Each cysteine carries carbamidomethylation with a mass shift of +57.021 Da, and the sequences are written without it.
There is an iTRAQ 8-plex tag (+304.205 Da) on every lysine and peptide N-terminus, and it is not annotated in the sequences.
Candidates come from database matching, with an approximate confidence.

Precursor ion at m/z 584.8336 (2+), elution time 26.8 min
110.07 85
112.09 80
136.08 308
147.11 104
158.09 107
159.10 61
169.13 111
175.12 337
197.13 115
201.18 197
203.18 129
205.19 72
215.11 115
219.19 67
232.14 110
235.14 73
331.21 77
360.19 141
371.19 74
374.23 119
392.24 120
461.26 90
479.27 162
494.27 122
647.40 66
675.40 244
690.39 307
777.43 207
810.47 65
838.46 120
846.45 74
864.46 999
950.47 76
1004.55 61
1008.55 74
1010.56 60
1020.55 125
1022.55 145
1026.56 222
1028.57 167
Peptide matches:
- SSPVYVGR (confidence 99%)
Chemical formula: C45[13C]7H85N14[15N]O15; Precursor mass error: -2.4 ppm; Intensity explained: 50%; Backbone bonds with an ion: 6 of 7; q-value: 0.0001; Measured neutral mass: 1167.653 Da; Order taken from the database: P3-V4
Peak assignments: 175.12 is y1, 232.14 is y2, 331.21 is y3, 494.27 is y4, 690.39 is y6, 777.43 is y7, 392.24 is b1, 479.27 is b2, 675.40 is b4, 838.46 is b5, 158.09 is y1-17, 215.11 is y2-17, 461.26 is b2-18, 647.40 is a4, 810.47 is a5, 169.13 is internal PV-28, 197.13 is internal PV, 360.19 is internal PVY, 112.09 is imm R-17, 136.08 is imm Y

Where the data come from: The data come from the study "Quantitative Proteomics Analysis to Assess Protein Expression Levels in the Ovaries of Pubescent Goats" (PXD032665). Sample: Capra hircus. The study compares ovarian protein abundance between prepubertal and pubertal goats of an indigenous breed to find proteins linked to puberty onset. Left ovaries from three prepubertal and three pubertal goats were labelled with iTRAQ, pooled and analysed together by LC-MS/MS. Recorded for this sample: strain: Anhui white goat; material: ovary; itraq mix: prepubertal and pubertal ovaries. Cleaved with trypsin. Which instrument? Q Exactive HF.